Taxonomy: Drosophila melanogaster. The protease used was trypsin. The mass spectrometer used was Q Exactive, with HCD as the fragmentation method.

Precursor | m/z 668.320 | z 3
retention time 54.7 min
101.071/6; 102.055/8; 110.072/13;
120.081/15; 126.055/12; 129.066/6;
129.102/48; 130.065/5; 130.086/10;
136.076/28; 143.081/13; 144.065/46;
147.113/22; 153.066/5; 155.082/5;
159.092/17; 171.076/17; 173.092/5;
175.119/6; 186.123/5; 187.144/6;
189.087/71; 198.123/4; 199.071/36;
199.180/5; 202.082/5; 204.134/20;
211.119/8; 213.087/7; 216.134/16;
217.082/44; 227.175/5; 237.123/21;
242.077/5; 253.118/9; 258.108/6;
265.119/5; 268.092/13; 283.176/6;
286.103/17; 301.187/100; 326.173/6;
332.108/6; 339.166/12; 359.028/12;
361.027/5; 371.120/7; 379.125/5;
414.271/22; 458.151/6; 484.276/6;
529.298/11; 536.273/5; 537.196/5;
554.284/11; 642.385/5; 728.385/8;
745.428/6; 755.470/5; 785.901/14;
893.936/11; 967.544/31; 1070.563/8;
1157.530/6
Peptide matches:
1) DTSEDGSESKPDLIDLPGK (0.99)
Chemical formula: C83H135N21O36
Calculated monoisotopic mass: 2001.9379 Da
Matched intensity: 62%
Protein match: Regulator of chromosome condensation (Rcc1, P25171)
Protein positions: 109-127
Species: Drosophila melanogaster
Order not fixed by the main ion series: D1-T2, S3-E4, G6-K10, P11-D12
Assigned peaks: 301.19 y_3, 189.09 a_2, 129.10 y_1-H2O, 217.08 b_2, 199.07 b_2-H2O, 967.54 y_9, 147.11 y_1, 414.27 y_4, 204.13 y_2, 286.10 b_3-H2O, 216.13 internal-SK, 785.90 y_15 2+, 893.94 y_17 2+, 554.28 internal-PDLID, 529.30 y_5, 130.09 y_1-NH3, 728.39 y_14 2+, 102.06 immonium E, 213.09 internal-PD, 283.18 y_3-H2O, 326.17 internal-PDL, 332.11 internal-SED, 484.28 y_9 2+, 199.18 internal-LI-CO, 186.12 y_2-H2O, 227.18 internal-LI, 642.39 y_6, 755.47 y_7, 155.08 internal-PG, 198.12 internal-SK-H2O